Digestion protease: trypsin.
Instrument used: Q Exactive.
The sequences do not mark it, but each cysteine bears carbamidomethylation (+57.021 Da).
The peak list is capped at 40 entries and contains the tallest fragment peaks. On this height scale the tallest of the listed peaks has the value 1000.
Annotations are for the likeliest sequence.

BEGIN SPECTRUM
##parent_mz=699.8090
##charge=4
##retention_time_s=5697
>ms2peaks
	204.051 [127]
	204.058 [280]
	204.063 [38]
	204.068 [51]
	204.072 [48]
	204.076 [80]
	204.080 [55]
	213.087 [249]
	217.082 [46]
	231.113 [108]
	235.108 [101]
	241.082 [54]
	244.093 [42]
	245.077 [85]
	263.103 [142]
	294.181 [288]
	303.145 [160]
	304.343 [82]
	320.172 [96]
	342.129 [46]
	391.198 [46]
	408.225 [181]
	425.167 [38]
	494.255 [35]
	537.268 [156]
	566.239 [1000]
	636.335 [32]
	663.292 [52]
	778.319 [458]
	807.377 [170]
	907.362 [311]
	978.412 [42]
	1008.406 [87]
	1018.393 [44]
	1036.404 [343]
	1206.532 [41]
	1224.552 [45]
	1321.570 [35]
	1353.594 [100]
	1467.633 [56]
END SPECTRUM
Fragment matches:
294.181: y2 +FK
408.225: y3 +N
537.268: y4 +E
636.335: y5 +V
807.377: y13++
320.172: b2 +YR
566.239: b4 +MD
663.292: b5 +P
778.319: b6 +D
907.362: b7 +E
1036.404: b8 +E
391.198: y3-NH3
303.145: b2-NH3
1018.393: b8-H2O
1008.406: a8
213.087: internal-DP
217.082: internal-DE-CO
235.108: internal-FD-CO
244.093: internal-EN
245.077: internal-DE
263.103: internal-FD
342.129: internal-PDE
Peptide call: YRMDPDEEFDEDSLRDFVENFK, 0.99
Modified residues: none | Error: +1.7 ppm | Share of listed intensity explained: 76% | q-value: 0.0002 | Precursor neutral mass: 2795.207 Da | Stretches of unproven order: Y1-R2, M3-D4, D10-F17, F21-K22